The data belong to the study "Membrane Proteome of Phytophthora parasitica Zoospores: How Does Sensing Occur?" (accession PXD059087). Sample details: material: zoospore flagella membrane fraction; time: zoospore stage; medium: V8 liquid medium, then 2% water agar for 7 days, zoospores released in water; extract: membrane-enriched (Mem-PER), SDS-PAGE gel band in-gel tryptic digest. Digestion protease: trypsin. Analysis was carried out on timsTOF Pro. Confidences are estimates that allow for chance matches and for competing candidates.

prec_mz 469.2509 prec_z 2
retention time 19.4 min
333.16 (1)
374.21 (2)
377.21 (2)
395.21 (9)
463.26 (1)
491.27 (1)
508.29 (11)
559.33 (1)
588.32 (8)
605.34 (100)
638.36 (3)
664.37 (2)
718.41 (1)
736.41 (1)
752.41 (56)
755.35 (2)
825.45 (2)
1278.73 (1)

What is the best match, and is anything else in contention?
GQFPIYGR
Certainty: firm, 99%

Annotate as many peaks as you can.
m/z 605.34: y5
m/z 752.41: y6
m/z 508.29: y4
m/z 395.21: y3
m/z 588.32: y5-NH3
m/z 374.21: int PIY
m/z 491.27: y4-NH3

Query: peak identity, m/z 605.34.
m/z 605.34, ion y5, the last 5 residues (PIYGR), charge 1+.

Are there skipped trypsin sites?
There are none.

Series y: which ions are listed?
y3, y4, y5 and y6.

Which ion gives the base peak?
It is y5 at m/z 605.34: the last 5 residues (PIYGR), charge 1+.